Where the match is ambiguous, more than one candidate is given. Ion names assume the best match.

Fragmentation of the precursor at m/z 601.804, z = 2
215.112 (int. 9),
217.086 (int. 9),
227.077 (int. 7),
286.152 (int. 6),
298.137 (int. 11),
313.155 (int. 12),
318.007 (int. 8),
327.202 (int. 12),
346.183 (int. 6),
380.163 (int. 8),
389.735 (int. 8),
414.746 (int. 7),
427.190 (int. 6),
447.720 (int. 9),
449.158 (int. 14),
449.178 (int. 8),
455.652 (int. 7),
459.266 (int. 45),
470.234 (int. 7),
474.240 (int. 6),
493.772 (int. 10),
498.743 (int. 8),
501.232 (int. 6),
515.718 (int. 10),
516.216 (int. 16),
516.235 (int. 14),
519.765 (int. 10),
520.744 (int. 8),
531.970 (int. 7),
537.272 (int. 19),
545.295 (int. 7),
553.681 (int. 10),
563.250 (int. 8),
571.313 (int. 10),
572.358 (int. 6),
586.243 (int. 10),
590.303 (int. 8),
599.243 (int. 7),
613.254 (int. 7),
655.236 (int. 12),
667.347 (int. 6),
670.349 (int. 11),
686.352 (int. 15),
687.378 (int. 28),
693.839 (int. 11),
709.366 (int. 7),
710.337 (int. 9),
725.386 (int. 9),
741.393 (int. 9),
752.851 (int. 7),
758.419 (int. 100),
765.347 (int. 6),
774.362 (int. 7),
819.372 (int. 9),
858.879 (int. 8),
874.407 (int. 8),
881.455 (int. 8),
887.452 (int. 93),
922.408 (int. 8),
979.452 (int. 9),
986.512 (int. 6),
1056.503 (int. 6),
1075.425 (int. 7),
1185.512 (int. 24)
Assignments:
298.137 b3-H2O
327.202 int. IVN
427.190 b4-H2O
572.358 y5
613.254 b6-H2O
741.393 y7-NH3
758.419 y7
887.452 y8
Peptide: SLDEGEAIVNR [90%]
PTMs: none; Calculated monoisotopic mass: 1201.5939 Da; Backbone bonds with an ion: 3 of 10

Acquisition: Origin (species): Brucella abortus. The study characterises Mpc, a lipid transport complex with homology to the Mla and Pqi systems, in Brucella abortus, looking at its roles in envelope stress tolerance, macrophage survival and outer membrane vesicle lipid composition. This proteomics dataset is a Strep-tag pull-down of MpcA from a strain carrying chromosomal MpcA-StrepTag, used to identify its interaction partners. Cells lysed with DDM buffer and sonicated; avidin blocking; MpcA-StrepTag affinity purification on MagStrep XT beads; FASP tryptic digestion; LC-MS/MS on a timsTOF Pro. The sample: material: cell lysate; extract: Strep-tag affinity pull-down of MpcA (MagStrep XT beads). Enzyme used for proteolysis: trypsin. Instrument | timsTOF Pro.